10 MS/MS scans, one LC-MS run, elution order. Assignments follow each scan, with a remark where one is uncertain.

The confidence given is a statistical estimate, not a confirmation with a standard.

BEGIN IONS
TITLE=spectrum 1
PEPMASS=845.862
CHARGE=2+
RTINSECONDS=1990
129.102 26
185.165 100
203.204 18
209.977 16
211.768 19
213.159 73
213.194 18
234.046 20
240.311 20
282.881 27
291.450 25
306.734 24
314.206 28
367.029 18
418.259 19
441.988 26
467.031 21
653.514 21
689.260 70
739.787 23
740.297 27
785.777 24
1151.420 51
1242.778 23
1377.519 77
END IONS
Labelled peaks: 1151.420 -> y9; 1377.519 -> y11 +PE; 689.260 -> y11++; 739.787 -> y12++ +T; 213.159 -> b2 +LV; 314.206 -> b3 +T; 129.102 -> y1-H2O; 185.165 -> a2
Peptide: LVTPEDDEEEEEEK
Chance of being right: 60%
Other contenders: something unlisted (40%)

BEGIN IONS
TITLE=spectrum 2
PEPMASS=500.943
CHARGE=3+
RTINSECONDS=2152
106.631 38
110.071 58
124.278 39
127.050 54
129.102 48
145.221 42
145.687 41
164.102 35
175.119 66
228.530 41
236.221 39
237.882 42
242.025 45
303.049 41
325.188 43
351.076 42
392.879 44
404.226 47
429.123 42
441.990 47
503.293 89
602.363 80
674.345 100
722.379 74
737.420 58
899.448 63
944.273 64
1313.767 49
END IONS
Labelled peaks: 175.119 -> y1 +R; 404.226 -> y4 +SAA; 503.293 -> y5 +V; 602.363 -> y6 +V; 674.345 -> b6; 899.448 -> b8 +PQ; 325.188 -> int(PQV)
Peptide: STRDLTPQVVSAAR
Chance of being right: 90%
Calculated monoisotopic mass: 1499.8056 Da

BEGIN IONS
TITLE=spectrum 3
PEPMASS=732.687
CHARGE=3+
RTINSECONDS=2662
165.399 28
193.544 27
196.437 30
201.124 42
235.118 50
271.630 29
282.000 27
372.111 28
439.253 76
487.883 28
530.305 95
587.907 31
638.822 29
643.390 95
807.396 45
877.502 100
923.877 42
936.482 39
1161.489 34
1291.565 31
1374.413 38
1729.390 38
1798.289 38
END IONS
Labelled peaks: 530.305 -> y5; 643.390 -> y6 +I; 877.502 -> y8 +PH; 439.253 -> y8++; 1161.489 -> b10
Peptide: QMERDESVGESAPHIANIGR
Chance of being right: 60%
Other contenders: something unlisted (40%)

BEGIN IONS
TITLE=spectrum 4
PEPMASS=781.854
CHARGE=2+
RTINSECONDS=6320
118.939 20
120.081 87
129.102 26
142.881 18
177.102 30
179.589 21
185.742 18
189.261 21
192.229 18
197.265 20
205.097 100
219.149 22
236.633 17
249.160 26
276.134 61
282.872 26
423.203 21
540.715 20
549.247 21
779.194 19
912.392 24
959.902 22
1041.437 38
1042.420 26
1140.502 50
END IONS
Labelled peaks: 549.247 -> y5; 912.392 -> y8 +FES; 1041.437 -> y9 +E; 1140.502 -> y10 +V; 205.097 -> b2 +GF; 276.134 -> b3 +A; 423.203 -> b4 +F; 129.102 -> y1-H2O; 177.102 -> a2; 120.081 -> immonium F
Peptide: GFAFVEFESTDDAK
Chance of being right: 90%
Calculated monoisotopic mass: 1561.6937 Da

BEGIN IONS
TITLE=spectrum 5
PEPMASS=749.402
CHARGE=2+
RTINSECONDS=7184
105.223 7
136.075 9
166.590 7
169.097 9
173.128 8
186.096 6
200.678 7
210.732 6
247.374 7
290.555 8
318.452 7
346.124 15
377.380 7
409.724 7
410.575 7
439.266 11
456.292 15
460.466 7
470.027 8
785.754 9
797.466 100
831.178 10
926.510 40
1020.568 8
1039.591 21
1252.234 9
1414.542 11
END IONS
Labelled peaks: 456.292 -> y4; 797.466 -> y7 +PLM; 926.510 -> y8 +E; 1039.591 -> y9 +L; 346.124 -> b3 +ESE; 439.266 -> y4-NH3; 169.097 -> int(PA)
Peptide: ESELLEPLMPAIR
Chance of being right: 90%
Calculated monoisotopic mass: 1496.7909 Da

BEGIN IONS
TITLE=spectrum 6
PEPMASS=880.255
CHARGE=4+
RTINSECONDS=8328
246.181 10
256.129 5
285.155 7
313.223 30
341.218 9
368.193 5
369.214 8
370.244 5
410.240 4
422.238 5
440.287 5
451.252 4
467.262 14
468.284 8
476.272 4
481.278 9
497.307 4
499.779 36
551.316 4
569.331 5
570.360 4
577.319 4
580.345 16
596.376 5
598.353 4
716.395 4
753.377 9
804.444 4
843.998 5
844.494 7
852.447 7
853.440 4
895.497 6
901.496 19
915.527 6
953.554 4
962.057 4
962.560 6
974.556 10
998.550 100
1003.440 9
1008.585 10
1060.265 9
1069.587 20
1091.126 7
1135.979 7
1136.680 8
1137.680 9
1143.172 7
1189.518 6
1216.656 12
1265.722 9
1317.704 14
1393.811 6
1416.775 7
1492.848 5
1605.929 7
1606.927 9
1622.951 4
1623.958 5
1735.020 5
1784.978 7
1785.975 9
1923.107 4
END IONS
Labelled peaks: 246.181 -> y2 +VK; 476.272 -> y4 +TE; 577.319 -> y5 +T; 804.444 -> y7 +NL; 901.496 -> y8 +P; 451.252 -> y8++; 998.550 -> y9 +P; 499.779 -> y9++; 1069.587 -> y10 +A; 1216.656 -> y11 +F; 1317.704 -> y12 +T; 1416.775 -> y13 +V; 1784.978 -> y17; 341.218 -> b4; 598.353 -> b7 +GTV; 1492.848 -> b16; 1605.929 -> b17 +L; 481.278 -> b6-H2O; 580.345 -> b7-H2O; 1143.172 -> b24-NH3++; 313.223 -> a4; 570.360 -> a7; 256.129 -> int(PGT); 285.155 -> int(GGIG); 369.214 -> int(PGTL); 422.238 -> int(PPNL); 468.284 -> int(PGTLV); 569.331 -> int(PGTLVT); 1606.927 -> b17 iso1; 1785.975 -> y17 iso1
Peptide: IGGIGTVPVGRVETGVLKPGTLVTFAPPNLTTEVK
Chance of being right: 90%
Calculated monoisotopic mass: 3516.9920 Da

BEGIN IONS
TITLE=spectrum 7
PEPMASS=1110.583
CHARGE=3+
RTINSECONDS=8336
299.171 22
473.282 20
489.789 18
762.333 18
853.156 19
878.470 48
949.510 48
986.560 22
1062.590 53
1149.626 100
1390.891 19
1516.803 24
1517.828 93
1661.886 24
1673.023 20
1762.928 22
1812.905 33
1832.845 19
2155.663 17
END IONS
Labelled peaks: 473.282 -> y4; 878.470 -> y7 +EYL; 949.510 -> y8 +A; 1062.590 -> y9 +L; 1149.626 -> y10 +S; 1517.828 -> y14; 1661.886 -> y16 +GS; 1762.928 -> y17 +T; 299.171 -> b3 +IAN; 1812.905 -> b18
Peptide: IANPVDGSTDRQVTITGSPASISLAEYLINAR
Chance of being right: 90%
Calculated monoisotopic mass: 3328.7263 Da

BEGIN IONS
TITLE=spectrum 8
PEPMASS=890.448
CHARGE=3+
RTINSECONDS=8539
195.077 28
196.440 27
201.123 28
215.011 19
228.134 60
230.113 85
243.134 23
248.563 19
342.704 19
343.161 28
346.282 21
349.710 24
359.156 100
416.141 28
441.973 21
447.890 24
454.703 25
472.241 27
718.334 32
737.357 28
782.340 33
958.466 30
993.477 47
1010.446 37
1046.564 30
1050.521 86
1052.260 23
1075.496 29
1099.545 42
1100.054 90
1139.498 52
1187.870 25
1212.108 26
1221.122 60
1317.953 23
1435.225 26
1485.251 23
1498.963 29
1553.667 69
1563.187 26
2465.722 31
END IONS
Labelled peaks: 993.477 -> y17++; 1099.545 -> y19++ +VL; 230.113 -> b2 +TQ; 359.156 -> b3 +E; 472.241 -> b4 +I; 1212.108 -> y21-NH3++; 343.161 -> int(IDN); 1100.054 -> y19++ iso1
Peptide: TQEIVLADVIDNDSWRLWPAGDR
Chance of being right: 60%
Other contenders: something unlisted (40%)
Another precursor seems to contribute: INADDIEEVMEM[Oxidation]LDK (2+, m/z 890.90): 228.134 -> b2; 782.340 -> y6; 1010.446 -> y8; 1139.498 -> y9; 1553.667 -> y13

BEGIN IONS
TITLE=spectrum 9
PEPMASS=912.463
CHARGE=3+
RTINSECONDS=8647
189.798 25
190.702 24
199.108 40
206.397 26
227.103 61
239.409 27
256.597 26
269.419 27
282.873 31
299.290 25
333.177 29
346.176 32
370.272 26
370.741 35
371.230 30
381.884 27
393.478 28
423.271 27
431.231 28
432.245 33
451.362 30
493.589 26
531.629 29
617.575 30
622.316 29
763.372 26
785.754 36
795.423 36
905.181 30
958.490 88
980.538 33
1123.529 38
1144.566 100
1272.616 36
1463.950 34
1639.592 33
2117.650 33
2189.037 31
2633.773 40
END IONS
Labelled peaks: 333.177 -> y3 +GEK; 432.245 -> y4 +V; 795.423 -> y7 +YTV; 958.490 -> y8 +Y; 1144.566 -> y9 +W; 1272.616 -> y10 +Q; 371.230 -> b4; 980.538 -> b10; 622.316 -> int(PINPEA)
Peptide: VLGTVGEPINPEAWQWYYTVVGEK
Chance of being right: 90%
Calculated monoisotopic mass: 2734.3643 Da

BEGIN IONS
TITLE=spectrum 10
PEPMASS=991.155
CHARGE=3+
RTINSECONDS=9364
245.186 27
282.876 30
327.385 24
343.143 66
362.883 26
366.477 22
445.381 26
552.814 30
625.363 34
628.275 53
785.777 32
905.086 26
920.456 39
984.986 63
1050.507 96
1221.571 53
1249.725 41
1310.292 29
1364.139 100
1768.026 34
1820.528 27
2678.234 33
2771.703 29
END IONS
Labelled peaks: 245.186 -> y2 +LL; 920.456 -> b15++; 984.986 -> b16++ +E; 1050.507 -> b17++ +M; 1221.571 -> b20++ +PMN; 1364.139 -> b23++ +VAD; 343.143 -> int(PMN); 628.275 -> int(PMNVAD)
Peptide: RTLRDIETFYNTTVEEMPMNVADLL
Chance of being right: 60%
Other contenders: something unlisted (40%)

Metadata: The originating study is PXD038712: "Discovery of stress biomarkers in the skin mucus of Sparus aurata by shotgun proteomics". Material from Sparus aurata was analysed. Experimental condition: material: skin mucus; treatment: hypoxia. Proteins were cut into peptides with trypsin. MS used: Q Exactive.